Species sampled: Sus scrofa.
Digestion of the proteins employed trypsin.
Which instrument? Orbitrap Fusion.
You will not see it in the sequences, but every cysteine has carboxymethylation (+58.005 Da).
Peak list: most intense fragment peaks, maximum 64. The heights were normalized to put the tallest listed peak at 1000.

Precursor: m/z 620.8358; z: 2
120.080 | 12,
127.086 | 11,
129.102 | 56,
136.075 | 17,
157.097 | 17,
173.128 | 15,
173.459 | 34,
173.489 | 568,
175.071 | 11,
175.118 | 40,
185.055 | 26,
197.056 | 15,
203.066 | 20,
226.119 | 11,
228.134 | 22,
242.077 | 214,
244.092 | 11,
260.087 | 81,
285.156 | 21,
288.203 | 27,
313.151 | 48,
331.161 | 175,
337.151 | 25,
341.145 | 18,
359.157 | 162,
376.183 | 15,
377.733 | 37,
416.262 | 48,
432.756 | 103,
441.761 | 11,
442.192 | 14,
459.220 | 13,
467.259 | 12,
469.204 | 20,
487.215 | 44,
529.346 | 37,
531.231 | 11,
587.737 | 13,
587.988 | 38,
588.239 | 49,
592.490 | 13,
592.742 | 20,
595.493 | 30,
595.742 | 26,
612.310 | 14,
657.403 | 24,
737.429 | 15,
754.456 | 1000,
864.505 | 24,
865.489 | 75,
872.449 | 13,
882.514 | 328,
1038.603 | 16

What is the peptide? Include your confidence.
DSGVQPQLQIR (99%)

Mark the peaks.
[(129.102, "internal-GV-CO"), (157.097, "internal-GV"), (175.071, "a2"), (175.118, "y1"), (185.055, "b2-H2O"), (203.066, "b2"), (226.119, "internal-QP"), (228.134, "internal-VQ"), (242.077, "b3-H2O"), (260.087, "b3"), (285.156, "internal-GVQ"), (288.203, "y2"), (331.161, "a4"), (341.145, "b4-H2O"), (359.157, "b4"), (377.733, "y6++"), (416.262, "y3"), (441.761, "y7++"), (459.220, "a5"), (467.259, "internal-QPQL"), (469.204, "b5-H2O"), (487.215, "b5"), (529.346, "y4"), (657.403, "y5"), (737.429, "y6-NH3"), (754.456, "y6"), (865.489, "y7-NH3"), (882.514, "y7"), (1038.603, "y9")]

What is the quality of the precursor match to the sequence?
The error is -0.1 ppm, given a calculated m/z of 620.8359.

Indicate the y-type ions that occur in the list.
y1, y2, y3, y4, y5, y6, y7 and y9.